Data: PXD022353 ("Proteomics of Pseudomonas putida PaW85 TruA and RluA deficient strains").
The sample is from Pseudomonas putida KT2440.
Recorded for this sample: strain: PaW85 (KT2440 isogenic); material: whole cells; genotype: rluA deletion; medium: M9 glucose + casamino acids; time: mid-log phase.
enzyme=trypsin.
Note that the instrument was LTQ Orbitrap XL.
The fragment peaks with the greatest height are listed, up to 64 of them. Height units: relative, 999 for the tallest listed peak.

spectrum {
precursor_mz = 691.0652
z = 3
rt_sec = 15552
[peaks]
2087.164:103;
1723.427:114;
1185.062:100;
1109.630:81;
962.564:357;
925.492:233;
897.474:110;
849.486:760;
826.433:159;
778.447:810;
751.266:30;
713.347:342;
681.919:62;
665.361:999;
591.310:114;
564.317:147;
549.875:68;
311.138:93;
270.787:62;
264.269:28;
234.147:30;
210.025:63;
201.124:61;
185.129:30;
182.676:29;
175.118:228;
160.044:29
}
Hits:
- LAPNITATDLVLALTEFLR	fairly high
Modifications: none
Calculated monoisotopic mass: 2070.1725 Da
Mass error: +0.6 ppm
Bonds covered: 8 of 18
Source protein: aconitate hydratase (acnA-II, Q88KF4)
Peaks accounted for: 175.118 (y1), 185.129 (b2), 564.317 (y4), 665.361 (y5), 778.447 (y6), 849.486 (y7), 897.474 (b9), 962.564 (y8), 1109.630 (b11)